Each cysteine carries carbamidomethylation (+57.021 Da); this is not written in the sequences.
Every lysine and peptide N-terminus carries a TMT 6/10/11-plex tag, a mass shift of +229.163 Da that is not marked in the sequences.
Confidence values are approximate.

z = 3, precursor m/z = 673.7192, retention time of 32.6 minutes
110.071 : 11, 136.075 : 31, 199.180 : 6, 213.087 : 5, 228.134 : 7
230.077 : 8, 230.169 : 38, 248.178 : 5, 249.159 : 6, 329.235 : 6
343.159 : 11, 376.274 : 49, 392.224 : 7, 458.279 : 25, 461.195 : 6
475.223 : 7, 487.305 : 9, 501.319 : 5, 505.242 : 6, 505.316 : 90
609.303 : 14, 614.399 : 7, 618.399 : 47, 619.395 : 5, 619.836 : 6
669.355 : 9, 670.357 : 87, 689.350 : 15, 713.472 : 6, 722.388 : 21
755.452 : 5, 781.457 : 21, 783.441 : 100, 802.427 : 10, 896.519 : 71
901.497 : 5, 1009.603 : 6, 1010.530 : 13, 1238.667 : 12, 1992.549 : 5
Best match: VEPDILLNDYIEK
Confidence: 99%
Modifications: only the fixed ones
Chemical formula: C87[13C]8H153N17[15N]2O28
Share of listed intensity explained: 79%
Backbone bonds with an ion: 10 of 12
Protein match: CCM2 scaffolding protein (CCM2, A0A8V1AA01)
Protein positions: 86-98
Species: Gallus gallus
Fragment annotation: {"376.274": "y1", "505.316": "y2", "618.399": "y3", "781.457": "y4", "1010.530": "y6", "329.235": "b1", "458.279": "b2", "670.357": "b4", "783.441": "b5", "896.519": "b6", "1009.603": "b7", "1238.667": "b9", "487.305": "y2-H2O", "213.087": "internal-PD", "228.134": "internal-LN", "230.077": "internal-ND", "343.159": "internal-LND", "136.075": "immonium Y", "230.169": "intact tag"}

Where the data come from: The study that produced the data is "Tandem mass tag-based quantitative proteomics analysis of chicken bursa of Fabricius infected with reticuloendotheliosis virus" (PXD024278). The sample was taken from Gallus gallus. The sample: strain: specific-pathogen-free chicken; material: bursa of Fabricius; fraction: 8. Proteins were cut into peptides with trypsin. Acquired on Q Exactive Plus with HCD.